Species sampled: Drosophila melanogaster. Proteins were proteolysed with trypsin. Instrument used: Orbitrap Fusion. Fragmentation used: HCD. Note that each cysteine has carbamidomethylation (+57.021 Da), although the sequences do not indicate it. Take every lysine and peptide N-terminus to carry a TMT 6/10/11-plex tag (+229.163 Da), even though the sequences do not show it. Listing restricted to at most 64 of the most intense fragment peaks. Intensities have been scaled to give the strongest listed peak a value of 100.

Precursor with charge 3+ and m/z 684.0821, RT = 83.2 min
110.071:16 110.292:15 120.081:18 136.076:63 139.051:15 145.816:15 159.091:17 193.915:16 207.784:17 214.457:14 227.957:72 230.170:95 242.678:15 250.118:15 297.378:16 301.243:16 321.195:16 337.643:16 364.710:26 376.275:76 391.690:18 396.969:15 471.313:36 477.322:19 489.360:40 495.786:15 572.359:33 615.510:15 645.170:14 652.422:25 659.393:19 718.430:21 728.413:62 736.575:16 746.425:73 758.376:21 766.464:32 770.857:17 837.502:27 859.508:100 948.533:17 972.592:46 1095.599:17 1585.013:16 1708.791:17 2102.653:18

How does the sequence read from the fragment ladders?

The precursor at m/z 684.0821 with charge 3+ has a neutral mass of 2049.224 Da.

y ions read from the C-terminal end; the starting point is water plus a proton (19.018):
y1 376.275: +357.257 = K(+229.16)
y2 489.360: +113.085 = L/I
y3 652.422: +163.062 = Y
y4 766.464: +114.042 = N
y5 837.502: +71.038 = A
Subtracting the last y ion from MH+: 1212.73 = a gap (residues unknown)

b ions read from the N-terminal end; the starting point is a proton (1.007):
b? 471.313: +470.306 = a gap (could be L/I + Q, after taking off the terminal +229.16, in either order)
b? 572.359: +101.046 = T
b? 659.393: +87.034 = S
b? 746.425: +87.032 = S
b? 859.508: +113.083 = L/I
b? 972.592: +113.084 = L/I

Given the precursor mass, the b ion at 972.592 and the y ion at 837.502 break bonds that are 241.15 apart: a gap (could be L/I + Q, in either order)

What the steps support is [470.306]TSSLL[241.15]ANYLK; they leave the rest open. Each L may be isoleucine.

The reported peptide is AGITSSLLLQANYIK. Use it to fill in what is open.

[TMT6plex]-AGI weighs 470.306, for the gap of 470.306.
LQ weighs 241.143, for the gap of 241.15.
The peptide's calculated mass is 2049.224 Da.

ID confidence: 0.99
Ions assigned: [(136.076, "immonium Y"), (230.170, "tag ion"), (376.275, "y(1)+"), (471.313, "b(3)+"), (489.360, "y(2)+"), (572.359, "b(4)+"), (652.422, "y(3)+"), (659.393, "b(5)+"), (718.430, "a(6)+"), (728.413, "b(6)-H2O+"), (746.425, "b(6)+"), (766.464, "y(4)+"), (837.502, "y(5)+"), (859.508, "b(7)+"), (948.533, "y(6)-NH3+"), (972.592, "b(8)+")]